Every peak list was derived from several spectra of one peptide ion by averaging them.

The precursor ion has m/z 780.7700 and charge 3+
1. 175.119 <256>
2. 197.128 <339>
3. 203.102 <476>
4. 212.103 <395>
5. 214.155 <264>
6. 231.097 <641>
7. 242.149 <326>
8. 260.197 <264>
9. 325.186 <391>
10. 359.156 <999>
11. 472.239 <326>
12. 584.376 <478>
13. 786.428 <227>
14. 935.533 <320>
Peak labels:
y2: 260.197
y5: 584.376
y14++: 786.428
b2: 231.097
b3: 359.156
b4: 472.239
a2: 203.102
int. PN: 212.103
int. QI-CO: 214.155
int. QI: 242.149
int. PNL: 325.186
Top candidate: TEQILALTGC(cam)DRLTIAPNLLK
ID confidence: highly likely
Modifications: carbamidomethylation on C10
Elemental formula: C102H178N28O32S
Calculated monoisotopic mass: 2339.2883 Da
Share of listed intensity explained: 84%
Order not fixed by the main ion series: T1-E2, L5-L7, T8-A16, P17-L19, L20-K21

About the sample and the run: Organism(s): Escherichia coli. MS/MS fragmentation: HCD.